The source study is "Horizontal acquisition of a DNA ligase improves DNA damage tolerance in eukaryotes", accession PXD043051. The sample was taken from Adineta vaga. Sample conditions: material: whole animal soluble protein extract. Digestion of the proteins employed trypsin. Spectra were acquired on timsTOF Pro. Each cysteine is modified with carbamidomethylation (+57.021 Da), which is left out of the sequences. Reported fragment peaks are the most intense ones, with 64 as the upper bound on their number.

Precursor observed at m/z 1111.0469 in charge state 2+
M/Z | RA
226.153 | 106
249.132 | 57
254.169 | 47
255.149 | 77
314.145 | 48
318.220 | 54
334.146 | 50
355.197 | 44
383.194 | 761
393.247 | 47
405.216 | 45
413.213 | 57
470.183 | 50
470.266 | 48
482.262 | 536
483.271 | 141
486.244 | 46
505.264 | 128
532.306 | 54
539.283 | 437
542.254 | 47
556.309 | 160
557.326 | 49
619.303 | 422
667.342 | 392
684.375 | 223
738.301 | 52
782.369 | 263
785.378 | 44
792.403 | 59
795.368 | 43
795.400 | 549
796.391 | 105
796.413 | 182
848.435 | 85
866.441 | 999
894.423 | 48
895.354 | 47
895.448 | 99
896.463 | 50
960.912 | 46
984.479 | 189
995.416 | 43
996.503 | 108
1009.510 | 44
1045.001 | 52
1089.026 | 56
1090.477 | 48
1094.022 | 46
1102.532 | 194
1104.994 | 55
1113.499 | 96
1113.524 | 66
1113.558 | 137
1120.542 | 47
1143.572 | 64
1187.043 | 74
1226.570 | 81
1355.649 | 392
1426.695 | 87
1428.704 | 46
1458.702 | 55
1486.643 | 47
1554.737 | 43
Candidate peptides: {"[Acetyl]-PVEIGQEAPDFTLYNTEQK": "highly likely"}
Theoretical neutral mass: 2220.0586 Da; Intensity explained: 37%; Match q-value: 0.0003; Neutral mass: 2220.079 Da
Ion assignments:
  866.441 b8
  795.400 b7
  619.303 y5
  1355.649 y11
  782.369 y6
  1102.532 prec-17^2
  505.264 y4
  996.503 y8
  895.448 y7
  1426.695 y12
  1143.572 y9